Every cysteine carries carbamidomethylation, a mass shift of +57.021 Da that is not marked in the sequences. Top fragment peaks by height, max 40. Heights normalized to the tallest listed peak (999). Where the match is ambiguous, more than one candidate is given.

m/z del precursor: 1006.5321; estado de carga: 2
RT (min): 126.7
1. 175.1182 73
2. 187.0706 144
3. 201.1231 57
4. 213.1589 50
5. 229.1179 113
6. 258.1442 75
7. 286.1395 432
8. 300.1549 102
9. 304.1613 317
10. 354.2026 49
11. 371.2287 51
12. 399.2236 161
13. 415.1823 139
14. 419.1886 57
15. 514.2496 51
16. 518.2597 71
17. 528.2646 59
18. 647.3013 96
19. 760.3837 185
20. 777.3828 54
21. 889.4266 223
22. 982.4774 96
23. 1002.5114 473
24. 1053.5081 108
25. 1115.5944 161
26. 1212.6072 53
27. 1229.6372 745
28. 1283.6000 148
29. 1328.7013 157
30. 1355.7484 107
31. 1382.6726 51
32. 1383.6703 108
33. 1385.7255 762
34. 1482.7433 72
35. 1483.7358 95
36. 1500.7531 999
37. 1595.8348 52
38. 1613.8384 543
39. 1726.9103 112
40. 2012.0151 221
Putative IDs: {"GEVLLDGVNILELEVDER": "confident, 99%"}
Molecular formula: C87H146N22O32
Monoisotopic mass: 2011.0474 Da
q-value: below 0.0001
Neutral mass: 2011.050 Da
Residues whose order the peaks leave open: G1-E2
Annotation: y1 175.1182, b2 187.0706, int(EV-28) 201.1231, int(VL) 213.1589, int(EV) 229.1179, a3 258.1442, b3 286.1395, y2 304.1613, a4 371.2287, b4 399.2236, y3 419.1886, y4 518.2597, y5 647.3013, y6 760.3837, y7 889.4266, y8 1002.5114, y9 1115.5944, y10-17 1212.6072, y10 1229.6372, y11 1328.7013, y12 1385.7255, y13-18 1482.7433, y13-17 1483.7358, y13 1500.7531, y14-18 1595.8348, y14 1613.8384, y15 1726.9103

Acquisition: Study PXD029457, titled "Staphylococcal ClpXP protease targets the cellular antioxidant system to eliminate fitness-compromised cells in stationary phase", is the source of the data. Organism: Staphylococcus aureus. The digest was prepared with trypsin. Mass spectrometer used: Orbitrap Fusion Lumos.